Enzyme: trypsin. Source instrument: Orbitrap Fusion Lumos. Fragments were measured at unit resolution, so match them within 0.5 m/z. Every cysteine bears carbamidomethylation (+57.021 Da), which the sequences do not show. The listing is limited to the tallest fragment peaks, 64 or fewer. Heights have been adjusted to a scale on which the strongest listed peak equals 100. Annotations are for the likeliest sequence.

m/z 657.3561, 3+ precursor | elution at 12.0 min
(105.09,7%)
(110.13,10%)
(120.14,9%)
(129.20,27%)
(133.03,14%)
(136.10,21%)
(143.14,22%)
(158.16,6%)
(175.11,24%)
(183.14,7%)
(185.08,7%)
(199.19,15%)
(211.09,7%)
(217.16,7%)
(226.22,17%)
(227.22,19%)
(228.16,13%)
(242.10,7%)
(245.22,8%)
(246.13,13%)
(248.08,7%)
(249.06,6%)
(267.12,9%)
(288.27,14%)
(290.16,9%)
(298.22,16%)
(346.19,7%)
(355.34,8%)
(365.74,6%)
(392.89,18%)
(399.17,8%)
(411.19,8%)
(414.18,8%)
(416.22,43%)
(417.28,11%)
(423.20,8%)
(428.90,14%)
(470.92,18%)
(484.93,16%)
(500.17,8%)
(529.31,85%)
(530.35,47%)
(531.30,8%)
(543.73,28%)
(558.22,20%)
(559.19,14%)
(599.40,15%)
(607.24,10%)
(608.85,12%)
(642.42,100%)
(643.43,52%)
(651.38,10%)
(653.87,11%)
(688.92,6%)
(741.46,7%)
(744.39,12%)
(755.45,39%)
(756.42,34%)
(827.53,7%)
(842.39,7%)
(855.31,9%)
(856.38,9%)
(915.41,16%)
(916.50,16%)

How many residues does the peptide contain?
A total of 16 residues.

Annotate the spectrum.
175.11 is y1 +R; 288.27 is y2 +L; 416.22 is y3 +Q; 529.31 is y4 +L; 642.42 is y5 +L; 755.45 is y6 +L; 915.41 is y7 +C; 211.09 is b3++ +YKE; 558.22 is b4 +H; 392.89 is b6++ +PE; 855.31 is b7 +A; 484.93 is b8++ +L; 842.39 is b14++; 399.17 is y3-NH3; 599.40 is b10-H2O++ or b15+++; 651.38 is precursor-H2O+++; 110.13 is imm. H; 417.28 is y3 M+1; 643.43 is y5 M+1

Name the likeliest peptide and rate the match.
YKEHPEALSCLLLQLR (prob. 0.98)